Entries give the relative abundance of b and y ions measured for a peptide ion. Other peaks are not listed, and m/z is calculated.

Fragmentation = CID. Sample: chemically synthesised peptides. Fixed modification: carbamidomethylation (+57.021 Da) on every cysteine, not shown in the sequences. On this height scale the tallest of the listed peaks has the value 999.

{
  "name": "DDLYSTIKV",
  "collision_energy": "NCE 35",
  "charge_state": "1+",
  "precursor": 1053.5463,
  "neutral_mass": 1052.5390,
  "mzs": [344.145, 359.265, 460.313, 507.209, 547.345, 594.241, 695.288, 710.408, 808.372, 823.492, 936.467, 938.519],
  "intensities": [337, 58, 124, 702, 266, 105, 201, 123, 192, 999, 53, 361],
  "ion": ["b3", "y3", "y4", "b4", "y5", "b5", "b6", "y6", "b7", "y7", "b8", "y8"]
}

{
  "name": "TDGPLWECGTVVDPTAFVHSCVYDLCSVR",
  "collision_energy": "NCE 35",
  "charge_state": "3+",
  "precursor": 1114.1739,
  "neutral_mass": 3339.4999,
  "mzs": [317.671, 361.219, 371.156, 375.184, 484.240, 506.250, 521.250, 586.265, 629.781, 634.334, 670.320, 698.311, 747.845, 749.361, 799.362, 821.379, 856.898, 907.422, 912.424, 955.948, 959.393, 1011.493, 1013.461, 1016.414, 1041.983, 1062.996, 1085.499, 1117.462, 1163.054, 1171.523, 1191.564, 1216.530, 1258.555, 1271.580, 1296.580, 1315.599, 1336.101, 1395.614, 1410.636, 1429.141, 1430.626, 1485.683, 1490.651, 1494.683, 1527.678, 1562.720, 1583.701, 1628.726, 1641.751, 1699.763, 1712.788, 1813.836, 1846.832, 1910.889, 1945.900],
  "intensities": [1, 5, 7, 4, 42, 1, 26, 3, 7, 162, 109, 83, 10, 56, 83, 69, 65, 31, 90, 999, 55, 41, 488, 29, 599, 660, 9, 4, 129, 69, 415, 107, 117, 963, 24, 114, 978, 155, 28, 693, 367, 27, 19, 63, 7, 7, 8, 7, 40, 10, 4, 1, 4, 80, 10],
  "ion": ["y5++", "y3", "b4", "y6++", "b5", "y8++", "y4", "y9++", "y10++", "y5", "b6", "y11++", "y12++", "y6", "b7", "y13++", "y14++", "y15++", "y7", "y16++", "b8", "y8", "y17++", "b9", "b19++", "y18++", "b20++", "b10", "y20++", "y9", "y21++", "b11", "y10", "y22++", "b23++", "b12", "y23++", "y11", "b25++", "y24++", "b13", "y25++", "b26++", "y12", "b14", "y27++", "b28++", "b15", "y13", "b16", "y14", "y15", "b17", "y16", "b18"]
}

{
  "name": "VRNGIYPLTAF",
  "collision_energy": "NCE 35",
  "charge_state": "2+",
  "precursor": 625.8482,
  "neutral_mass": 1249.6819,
  "mzs": [237.123, 256.177, 338.171, 352.198, 370.220, 400.724, 427.241, 451.255, 457.266, 507.790, 540.325, 543.309, 548.308, 576.314, 703.389, 711.371, 800.441, 824.455, 881.477, 913.525, 995.520, 1014.573, 1085.610, 1151.621],
  "intensities": [73, 12, 64, 4, 9, 11, 11, 16, 56, 247, 251, 999, 620, 65, 677, 195, 15, 2, 2, 201, 22, 195, 118, 6],
  "ion": ["y2", "b2", "y3", "b6++", "b3", "b7++", "b4", "y4", "b8++", "b9++", "b5", "b10++", "y5", "y10++", "b6", "y6", "b7", "y7", "y8", "b8", "y9", "b9", "b10", "y10"]
}

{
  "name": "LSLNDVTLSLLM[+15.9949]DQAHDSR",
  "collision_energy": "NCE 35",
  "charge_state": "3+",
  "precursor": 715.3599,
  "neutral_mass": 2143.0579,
  "mzs": [257.622, 262.151, 314.207, 357.170, 377.178, 414.683, 428.250, 488.201, 514.237, 543.277, 544.743, 585.274, 601.285, 644.801, 701.343, 743.393, 751.867, 828.359, 856.477, 858.915, 884.451, 941.964, 943.509, 1056.594, 1088.479, 1169.678, 1201.563, 1288.595, 1316.713, 1401.679, 1431.740, 1502.727],
  "intensities": [10, 142, 18, 23, 20, 39, 53, 56, 73, 97, 116, 112, 340, 659, 364, 92, 999, 100, 62, 600, 48, 243, 155, 32, 37, 24, 9, 8, 7, 3, 2, 4],
  "ion": ["y4++", "y2", "b3", "y6++", "y3", "y7++", "b4", "y8++", "y4", "b5", "y9++", "y5", "y10++", "y11++", "y12++", "b7", "y13++", "y7", "b8", "y15++", "b16++", "b17++", "b9", "b10", "y9", "b11", "y10", "y11", "b12", "y12", "b13", "y13"]
}

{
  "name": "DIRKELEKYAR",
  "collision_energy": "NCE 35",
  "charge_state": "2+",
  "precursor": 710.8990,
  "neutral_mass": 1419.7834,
  "mzs": [229.118, 246.156, 378.224, 385.219, 390.224, 409.219, 454.745, 506.793, 513.314, 518.793, 537.314, 588.325, 596.844, 623.843, 642.357, 653.385, 666.357, 755.441, 779.441, 884.484, 908.484, 1012.579, 1036.579, 1175.642, 1192.680, 1246.679],
  "intensities": [1, 2, 1, 8, 1, 5, 1, 2, 8, 7, 53, 14, 28, 17, 9, 999, 8, 4, 36, 31, 19, 5, 41, 3, 1, 11],
  "ion": ["b2", "y2", "b6++", "b3", "y6++", "y3", "y7++", "b8++", "b4", "y8++", "y4", "b9++", "y9++", "b10++", "b5", "y10++", "y5", "b6", "y6", "b7", "y7", "b8", "y8", "b9", "y9", "b10"]
}

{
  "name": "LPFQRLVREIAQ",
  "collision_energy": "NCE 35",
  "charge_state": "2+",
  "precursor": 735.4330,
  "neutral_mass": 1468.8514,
  "mzs": [211.144, 218.114, 331.198, 358.208, 358.213, 378.232, 460.240, 486.271, 492.801, 505.817, 556.830, 570.338, 616.341, 626.880, 630.365, 642.372, 662.398, 678.891, 715.410, 755.456, 828.494, 854.525, 984.595, 1010.626, 1112.653, 1139.668, 1252.752, 1259.722, 1323.790, 1356.775],
  "intensities": [4, 35, 6, 17, 17, 4, 11, 19, 33, 365, 174, 367, 130, 291, 127, 120, 999, 167, 122, 45, 220, 114, 23, 45, 25, 5, 5, 8, 13, 1],
  "ion": ["b2", "y2", "y3", "y6++", "b3", "b6++", "y4", "b4", "y8++", "b8++", "y9++", "b9++", "y5", "b10++", "y10++", "b5", "b11++", "y11++", "y6", "b6", "y7", "b7", "y8", "b8", "y9", "b9", "b10", "y10", "b11", "y11"]
}

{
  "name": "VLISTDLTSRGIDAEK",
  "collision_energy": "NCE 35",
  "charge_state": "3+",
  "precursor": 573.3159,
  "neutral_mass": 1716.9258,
  "mzs": [174.100, 213.160, 276.155, 288.155, 316.666, 326.244, 347.193, 413.276, 438.233, 462.219, 514.324, 543.811, 545.299, 602.812, 629.350, 632.325, 653.336, 686.378, 696.852, 742.435, 753.394, 786.417, 788.426, 809.936, 843.482, 875.458, 930.514, 976.506, 1089.590],
  "intensities": [1, 70, 3, 3, 2, 23, 10, 9, 5, 6, 9, 18, 231, 25, 8, 9, 41, 8, 261, 8, 999, 13, 11, 57, 2, 2, 5, 2, 2],
  "ion": ["y3++", "b2", "y2", "y5++", "y6++", "b3", "y3", "b4", "y8++", "y4", "b5", "b10++", "y10++", "y11++", "b6", "y6", "y12++", "b13++", "y13++", "b7", "y14++", "b15++", "y7", "y15++", "b8", "y8", "b9", "y9", "y10"]
}

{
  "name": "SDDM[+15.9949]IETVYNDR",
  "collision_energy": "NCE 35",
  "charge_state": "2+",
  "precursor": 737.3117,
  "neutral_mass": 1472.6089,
  "mzs": [290.146, 318.093, 384.188, 404.189, 448.709, 465.129, 505.251, 567.252, 578.213, 636.282, 666.321, 693.796, 707.255, 767.368, 808.303, 896.411, 907.371, 1009.495, 1070.435, 1156.530, 1184.478, 1271.557, 1299.505, 1386.584],
  "intensities": [37, 27, 1, 178, 1, 100, 22, 999, 236, 112, 226, 11, 234, 455, 84, 621, 291, 175, 88, 27, 28, 8, 18, 1],
  "ion": ["y2", "b3", "y6++", "y3", "y7++", "b4", "y8++", "y4", "b5", "y10++", "y5", "y11++", "b6", "y6", "b7", "y7", "b8", "y8", "b9", "y9", "b10", "y10", "b11", "y11"]
}

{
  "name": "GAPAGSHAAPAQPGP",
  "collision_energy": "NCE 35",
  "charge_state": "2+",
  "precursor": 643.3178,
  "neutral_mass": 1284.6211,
  "mzs": [226.119, 270.145, 297.156, 325.156, 354.177, 398.203, 409.201, 423.217, 441.209, 469.241, 495.244, 508.749, 557.275, 566.293, 578.268, 579.289, 585.786, 637.330, 649.305, 708.367, 720.342, 817.395, 845.426, 888.432, 932.458, 989.480, 1016.491, 1060.517, 1113.544, 1157.570, 1170.565],
  "intensities": [3, 386, 20, 1, 1, 23, 1, 1, 2, 5, 1, 19, 48, 366, 11, 87, 184, 4, 3, 5, 413, 5, 3, 56, 2, 7, 999, 1, 1, 1, 6],
  "ion": ["b3", "y3", "b4", "b8++", "b5", "y4", "b10++", "y9++", "b6", "y5", "y11++", "b12++", "b13++", "y6", "b7", "y13++", "b14++", "y7", "b8", "y8", "b9", "b10", "y9", "b11", "y10", "y11", "b12", "y12", "b13", "y13", "b14"]
}

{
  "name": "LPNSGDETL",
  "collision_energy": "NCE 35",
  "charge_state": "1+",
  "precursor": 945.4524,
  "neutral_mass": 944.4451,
  "mzs": [325.187, 362.192, 412.219, 469.241, 477.219, 534.241, 584.267, 621.273, 713.310, 735.316, 814.358, 832.368],
  "intensities": [85, 6, 143, 48, 18, 33, 833, 155, 711, 293, 653, 999],
  "ion": ["b3", "y3", "b4", "b5", "y4", "y5", "b6", "y6", "b7", "y7", "b8", "y8"]
}

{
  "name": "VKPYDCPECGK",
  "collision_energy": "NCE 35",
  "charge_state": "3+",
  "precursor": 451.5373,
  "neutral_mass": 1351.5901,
  "mzs": [147.113, 163.115, 204.134, 228.171, 295.634, 302.160, 325.223, 364.165, 375.649, 382.176, 430.702, 433.163, 488.287, 493.208, 495.223, 514.694, 563.221, 575.239, 590.260, 603.314, 603.750, 627.268, 750.291, 763.344, 865.318, 989.440, 1028.381, 1125.434],
  "intensities": [7, 1, 10, 135, 349, 51, 1, 49, 206, 260, 17, 34, 9, 51, 15, 8, 999, 5, 678, 148, 148, 201, 25, 101, 7, 1, 2, 1],
  "ion": ["y1", "b3++", "y2", "b2", "y5++", "b5++", "b3", "y3", "y6++", "b6++", "b7++", "y7++", "b4", "y4", "b8++", "y8++", "y9++", "b9++", "y5", "b5", "b10++", "y10++", "y6", "b6", "y7", "b8", "y8", "y9"]
}

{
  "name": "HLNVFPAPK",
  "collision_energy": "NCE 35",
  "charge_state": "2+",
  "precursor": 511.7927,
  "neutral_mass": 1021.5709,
  "mzs": [147.113, 244.166, 251.150, 280.166, 306.169, 315.203, 354.695, 365.193, 390.214, 412.255, 438.740, 443.263, 464.262, 559.324, 611.330, 658.392, 708.383, 772.435, 779.420, 876.473, 885.519],
  "intensities": [8, 230, 463, 1, 8, 17, 19, 40, 9, 145, 8, 9, 91, 121, 149, 134, 16, 999, 419, 2, 286],
  "ion": ["y1", "y2", "b2", "y5++", "b5++", "y3", "b6++", "b3", "b7++", "y4", "b8++", "y8++", "b4", "y5", "b5", "y6", "b6", "y7", "b7", "b8", "y8"]
}

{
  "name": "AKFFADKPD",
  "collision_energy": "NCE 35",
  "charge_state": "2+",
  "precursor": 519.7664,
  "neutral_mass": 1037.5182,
  "mzs": [200.139, 231.098, 237.613, 273.132, 283.160, 346.666, 347.208, 359.193, 404.721, 420.200, 453.248, 474.219, 484.248, 494.276, 545.257, 565.313, 680.340, 692.325, 808.435, 839.393, 905.488, 967.488],
  "intensities": [275, 203, 1, 1, 1, 1, 209, 176, 2, 10, 34, 112, 154, 122, 226, 61, 191, 527, 219, 999, 1, 1],
  "ion": ["b2", "y2", "y4++", "y5++", "b5++", "y6++", "b3", "y3", "b7++", "y7++", "b8++", "y4", "y8++", "b4", "y5", "b5", "b6", "y6", "b7", "y7", "b8", "y8"]
}

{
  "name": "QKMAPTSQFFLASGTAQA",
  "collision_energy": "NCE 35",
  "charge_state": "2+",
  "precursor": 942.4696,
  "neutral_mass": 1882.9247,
  "mzs": [289.151, 388.201, 390.198, 447.220, 459.238, 510.253, 534.252, 556.291, 605.289, 640.329, 657.339, 718.373, 719.363, 744.371, 747.874, 798.398, 833.917, 865.441, 872.429, 878.440, 897.946, 1012.510, 1019.498, 1140.568, 1166.566, 1227.600, 1279.650, 1328.648, 1350.688, 1425.701, 1437.719, 1494.741, 1496.738, 1595.789, 1627.778, 1666.826],
  "intensities": [62, 121, 50, 103, 229, 4, 490, 25, 539, 184, 110, 435, 164, 80, 42, 228, 240, 524, 243, 103, 999, 228, 331, 157, 382, 148, 718, 20, 851, 995, 270, 70, 209, 150, 96, 256],
  "ion": ["y3", "b3", "y4", "y5", "b4", "b9++", "y6", "b5", "y7", "b11++", "b6", "y8", "b13++", "b7", "b14++", "b15++", "b16++", "y9", "b8", "y17++", "b17++", "y10", "b9", "y11", "b10", "y12", "b11", "y13", "b12", "y14", "b13", "b14", "y15", "b15", "y16", "b16"]
}